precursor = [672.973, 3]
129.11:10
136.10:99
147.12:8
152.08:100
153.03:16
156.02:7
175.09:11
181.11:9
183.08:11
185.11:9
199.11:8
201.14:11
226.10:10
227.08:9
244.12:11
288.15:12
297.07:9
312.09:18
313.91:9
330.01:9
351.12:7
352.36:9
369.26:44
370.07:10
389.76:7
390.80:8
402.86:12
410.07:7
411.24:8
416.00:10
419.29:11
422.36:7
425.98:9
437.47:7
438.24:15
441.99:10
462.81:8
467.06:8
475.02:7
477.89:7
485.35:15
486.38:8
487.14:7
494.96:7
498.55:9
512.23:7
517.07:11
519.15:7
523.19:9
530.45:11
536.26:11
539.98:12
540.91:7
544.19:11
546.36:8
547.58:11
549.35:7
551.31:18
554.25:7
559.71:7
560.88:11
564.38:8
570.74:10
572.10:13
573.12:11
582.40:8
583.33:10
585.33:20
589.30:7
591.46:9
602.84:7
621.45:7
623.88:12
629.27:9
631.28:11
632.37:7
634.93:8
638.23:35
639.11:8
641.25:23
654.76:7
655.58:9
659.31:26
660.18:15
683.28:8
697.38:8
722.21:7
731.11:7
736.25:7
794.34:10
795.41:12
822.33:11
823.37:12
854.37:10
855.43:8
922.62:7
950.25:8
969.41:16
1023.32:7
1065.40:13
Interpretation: RPPSLSESDQYSSQS[+79.9663]LR 0.75 / RPPSLSESDQYSS[+79.9663]QSLR 0.15 / RPPSLSESDQYS[+79.9663]SQSLR 0.05
These differ only in where the modification sits.
Neutral mass: 2015.897 Da
Identified fragments for the leading candidate: 175.09 [y1] | 288.15 [y2] | 583.33 [y4] | 582.40 [y9²⁺] | 351.12 [b3] | 438.24 [b4] | 551.31 [b5] | 638.23 [b6] | 854.37 [b8] | 969.41 [b9] | 549.35 [b10²⁺] | 631.28 [b11²⁺] | 659.31 [y6-H3PO4] | 822.33 [y7-H3PO4] | 641.25 [y11-H3PO4²⁺] | 129.11 [a1] | 226.10 [a2] | 485.35 [b9²⁺ or y4-H3PO4] | 136.10 [Y immonium] | 639.11 [b6 iso1]

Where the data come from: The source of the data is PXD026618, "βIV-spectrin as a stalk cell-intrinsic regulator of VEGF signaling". Sampled organism(s): Mus musculus. Experimental condition: material: endothelial cells; extract: phosphopeptide enrichment, Fe-NTA. Analysis was carried out on Orbitrap Fusion Lumos. Fragments were measured at unit resolution, so match them within 0.5 m/z.